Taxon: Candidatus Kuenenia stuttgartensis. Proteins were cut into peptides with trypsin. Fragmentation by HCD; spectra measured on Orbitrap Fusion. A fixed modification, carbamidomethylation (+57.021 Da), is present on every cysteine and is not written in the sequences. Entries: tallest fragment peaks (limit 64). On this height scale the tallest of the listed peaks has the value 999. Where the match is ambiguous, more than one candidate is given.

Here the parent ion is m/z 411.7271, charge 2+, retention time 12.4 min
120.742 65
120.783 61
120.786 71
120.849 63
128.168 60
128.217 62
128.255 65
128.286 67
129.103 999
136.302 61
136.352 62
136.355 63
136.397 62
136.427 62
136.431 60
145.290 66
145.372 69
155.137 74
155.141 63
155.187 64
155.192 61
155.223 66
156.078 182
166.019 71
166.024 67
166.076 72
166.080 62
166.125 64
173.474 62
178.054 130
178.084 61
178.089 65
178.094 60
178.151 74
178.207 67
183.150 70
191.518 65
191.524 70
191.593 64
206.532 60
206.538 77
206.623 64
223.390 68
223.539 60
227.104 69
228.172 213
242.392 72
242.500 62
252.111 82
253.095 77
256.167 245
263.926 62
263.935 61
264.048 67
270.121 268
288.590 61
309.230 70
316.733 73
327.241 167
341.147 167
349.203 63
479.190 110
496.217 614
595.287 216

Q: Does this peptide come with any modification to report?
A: No modification to report.

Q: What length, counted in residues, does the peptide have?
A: Length: 7 residues.

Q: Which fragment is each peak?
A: 156.078 (y1), 270.121 (y2), 496.217 (y4), 595.287 (y5), 228.172 (b2), 327.241 (b3), 252.111 (y2-H2O), 253.095 (y2-NH3), 479.190 (y4-NH3), 309.230 (b3-H2O), 341.147 (int(PEN))

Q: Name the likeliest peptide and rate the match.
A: VKVPENH
Probability: 0.85

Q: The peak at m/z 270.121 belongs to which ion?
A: What appears at m/z 270.121 is y2, namely the last 2 residues (NH), charge 1+.

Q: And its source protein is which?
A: Putative undeca heme containing cytochrome c protein (torC, Q1Q0V4, Kuenenia stuttgartiensis), residues 398 to 404.

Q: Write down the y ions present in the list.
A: y1, y2, y4 and y5.

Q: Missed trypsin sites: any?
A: After K2; 1 in total.